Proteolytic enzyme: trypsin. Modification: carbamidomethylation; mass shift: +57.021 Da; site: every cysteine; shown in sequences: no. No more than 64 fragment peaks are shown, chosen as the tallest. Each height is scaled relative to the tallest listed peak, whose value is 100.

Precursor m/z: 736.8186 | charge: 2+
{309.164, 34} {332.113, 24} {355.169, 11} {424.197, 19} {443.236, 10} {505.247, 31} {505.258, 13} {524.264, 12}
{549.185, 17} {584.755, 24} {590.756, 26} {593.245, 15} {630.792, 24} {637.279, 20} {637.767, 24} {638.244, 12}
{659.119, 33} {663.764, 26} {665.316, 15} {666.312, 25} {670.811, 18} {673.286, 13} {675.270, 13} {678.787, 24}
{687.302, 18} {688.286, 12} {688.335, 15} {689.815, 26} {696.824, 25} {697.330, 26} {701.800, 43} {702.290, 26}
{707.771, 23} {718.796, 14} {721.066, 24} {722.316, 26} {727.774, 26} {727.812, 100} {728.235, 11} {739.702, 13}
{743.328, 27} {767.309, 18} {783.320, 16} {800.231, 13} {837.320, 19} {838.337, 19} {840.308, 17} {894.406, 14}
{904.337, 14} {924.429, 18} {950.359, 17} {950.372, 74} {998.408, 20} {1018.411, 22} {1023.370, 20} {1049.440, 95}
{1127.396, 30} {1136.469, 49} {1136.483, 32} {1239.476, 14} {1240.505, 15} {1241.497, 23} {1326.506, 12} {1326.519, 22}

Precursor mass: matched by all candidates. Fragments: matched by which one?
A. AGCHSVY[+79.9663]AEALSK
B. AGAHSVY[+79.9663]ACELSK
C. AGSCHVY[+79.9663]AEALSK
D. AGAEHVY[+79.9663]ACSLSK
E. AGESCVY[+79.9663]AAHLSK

Select B (AGAHSVY[+79.9663]ACELSK).

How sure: 0.99
Marked peaks:
mz,ion
424.197,b5
505.247,b6-H2O
663.764,b12 2+
727.812,precursor-H2O 2+
837.320,b8
950.372,y7
1049.440,y8
1136.469,y9
1239.476,b11
1326.519,b12